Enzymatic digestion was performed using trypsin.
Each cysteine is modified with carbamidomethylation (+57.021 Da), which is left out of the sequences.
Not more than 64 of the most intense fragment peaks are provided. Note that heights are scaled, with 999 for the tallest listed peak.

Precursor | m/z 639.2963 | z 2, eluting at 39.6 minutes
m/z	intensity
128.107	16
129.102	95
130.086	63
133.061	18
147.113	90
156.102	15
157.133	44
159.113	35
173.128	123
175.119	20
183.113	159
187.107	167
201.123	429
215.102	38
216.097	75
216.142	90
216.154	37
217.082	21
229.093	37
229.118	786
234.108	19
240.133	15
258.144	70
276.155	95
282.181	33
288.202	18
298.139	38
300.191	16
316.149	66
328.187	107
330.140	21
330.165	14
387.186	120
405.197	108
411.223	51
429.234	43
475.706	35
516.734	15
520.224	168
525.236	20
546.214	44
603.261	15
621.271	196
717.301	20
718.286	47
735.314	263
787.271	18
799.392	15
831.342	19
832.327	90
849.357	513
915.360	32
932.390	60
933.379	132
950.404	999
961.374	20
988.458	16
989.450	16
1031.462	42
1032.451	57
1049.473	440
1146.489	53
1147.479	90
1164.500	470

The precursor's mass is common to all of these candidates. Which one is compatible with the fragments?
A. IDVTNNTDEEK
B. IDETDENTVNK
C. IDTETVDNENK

A. Matching the b and y ions to the spectrum gives 15 for A, 5 for B and 6 for C.

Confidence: secure
Marked peaks: y1-H2O (129.10) | y1-NH3 (130.09) | y1 (147.11) | internal-DV-CO (187.11) | a2 (201.12) | internal-DV (215.10) | internal-TN (216.10) | internal-TD (217.08) | internal-NN (229.09) | b2 (229.12) | y2-H2O (258.14) | y2 (276.16) | internal-DVT-H2O (298.14) | a3 (300.19) | internal-DVT (316.15) | b3 (328.19) | internal-TNN (330.14) | y3-H2O (387.19) | y3 (405.20) | b4-H2O (411.22) | b4 (429.23) | y8(2+) (475.71) | y4 (520.22) | y9(2+) (525.24) | y5-H2O (603.26) | y5 (621.27) | y6-H2O (717.30) | y6-NH3 (718.29) | y6 (735.31) | y7-H2O (831.34) | y7-NH3 (832.33) | y7 (849.36) | y8-H2O (932.39) | y8-NH3 (933.38) | y8 (950.40) | y9-H2O (1031.46) | y9-NH3 (1032.45) | y9 (1049.47) | y10-H2O (1146.49) | y10-NH3 (1147.48) | y10 (1164.50)